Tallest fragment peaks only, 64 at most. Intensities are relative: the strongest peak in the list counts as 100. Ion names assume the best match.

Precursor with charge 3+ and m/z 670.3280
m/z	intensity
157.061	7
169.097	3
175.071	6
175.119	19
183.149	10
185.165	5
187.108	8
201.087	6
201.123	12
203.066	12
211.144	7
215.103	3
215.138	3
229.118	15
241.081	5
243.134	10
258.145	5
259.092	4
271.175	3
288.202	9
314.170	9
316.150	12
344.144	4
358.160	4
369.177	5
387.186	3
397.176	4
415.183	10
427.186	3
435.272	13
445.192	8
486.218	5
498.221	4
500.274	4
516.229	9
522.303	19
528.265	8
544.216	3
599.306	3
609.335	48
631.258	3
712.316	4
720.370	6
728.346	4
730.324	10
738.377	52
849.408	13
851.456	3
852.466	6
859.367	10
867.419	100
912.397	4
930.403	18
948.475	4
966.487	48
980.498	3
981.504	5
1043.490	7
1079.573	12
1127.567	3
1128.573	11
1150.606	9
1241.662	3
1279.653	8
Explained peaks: 867.419 y_7, 738.377 y_6, 966.487 y_8, 609.335 y_5, 522.303 y_4, 175.119 y_1, 930.403 b_9, 229.118 DL internal, 849.408 y_7-18, 435.272 y_3, 203.066 b_2, 316.150 b_3, 201.123 DL-28 internal, 1079.573 y_9, 730.324 b_7, 859.367 b_8, 243.134 LE internal, 415.183 EAN(deam)V internal, 288.202 y_2, 314.170 LEA internal, 1150.606 y_10, 516.229 b_5, 1279.653 y_11, 445.192 b_4, 187.108 N(deam)V-28 internal, 1043.490 b_10, 720.370 y_6-18, 175.071 a_2, 201.087 EA internal, 241.081 EE-18 internal, 948.475 y_8-18, 358.160 DLE internal, 912.397 b_9-18, 498.221 b_5-18, 344.144 N(deam)VE internal, 259.092 EE internal, 712.316 b_7-18, 271.175 y_2-17, 215.103 N(deam)V internal, 427.186 b_4-18, 215.138 LE-28 internal, 631.258 b_6
Call: SDLEAN(deam)VEALVEESSFLR, probability 99%
Monoisotopic mass: 2007.9637 Da
Mass error: -0.8 ppm
Intensity explained: 84%
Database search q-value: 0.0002
From protein: Keratin, type II cuticular Hb5 (KRT85, P78386)
Precursor neutral mass: 2007.962 Da
Residues the ladder does not order: S1-D2

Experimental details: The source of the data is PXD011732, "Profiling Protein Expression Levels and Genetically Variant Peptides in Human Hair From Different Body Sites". The origin of the sample is Homo sapiens. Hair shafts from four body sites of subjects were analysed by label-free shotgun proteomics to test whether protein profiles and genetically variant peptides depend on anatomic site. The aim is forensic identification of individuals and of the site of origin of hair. Peptides were produced with trypsin as the protease. Data were collected with HCD fragmentation on Q Exactive.